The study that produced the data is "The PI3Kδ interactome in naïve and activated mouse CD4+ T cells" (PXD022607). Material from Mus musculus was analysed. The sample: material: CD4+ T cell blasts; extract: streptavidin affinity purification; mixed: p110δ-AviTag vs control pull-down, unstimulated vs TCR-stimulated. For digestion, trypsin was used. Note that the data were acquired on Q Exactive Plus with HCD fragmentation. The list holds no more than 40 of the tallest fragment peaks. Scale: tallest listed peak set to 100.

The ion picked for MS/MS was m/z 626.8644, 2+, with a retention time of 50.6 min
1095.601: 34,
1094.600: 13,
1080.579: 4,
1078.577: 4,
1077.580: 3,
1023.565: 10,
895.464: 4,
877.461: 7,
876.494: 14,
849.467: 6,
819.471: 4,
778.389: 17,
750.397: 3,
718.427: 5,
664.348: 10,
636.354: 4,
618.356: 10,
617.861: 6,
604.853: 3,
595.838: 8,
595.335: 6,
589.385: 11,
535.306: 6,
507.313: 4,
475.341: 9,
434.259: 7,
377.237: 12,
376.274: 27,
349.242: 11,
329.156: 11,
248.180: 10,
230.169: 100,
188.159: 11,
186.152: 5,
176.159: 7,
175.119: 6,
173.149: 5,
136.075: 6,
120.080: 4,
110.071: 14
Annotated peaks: 376.274 -> y1, 475.341 -> y2, 589.385 -> y3, 718.427 -> y4, 819.471 -> y5, 876.494 -> y6, 377.237 -> b1, 434.259 -> b2, 535.306 -> b3, 664.348 -> b4, 778.389 -> b5, 877.461 -> b6, 349.242 -> a1, 507.313 -> a3, 636.354 -> a4, 750.397 -> a5, 849.467 -> a6, 617.861 -> p-H2O++, 618.356 -> p-NH3++, 120.080 -> imm(F), 230.169 -> cleaved tag
Putative peptide: [TMT6plex]-FGTENVK[TMT6plex]
Confidence: firm, 99%
Next best: -
Modifications: a TMT 6/10/11-plex tag on the N-terminus and a TMT 6/10/11-plex tag on K7 | Bonds covered: 6 of 6 | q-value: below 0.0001 | Source protein: Dedicator of cytokinesis protein 11 (Dock11, A2AF47) | Residues: 1807-1813 | Species: Mus musculus | Precursor neutral mass: 1251.714 Da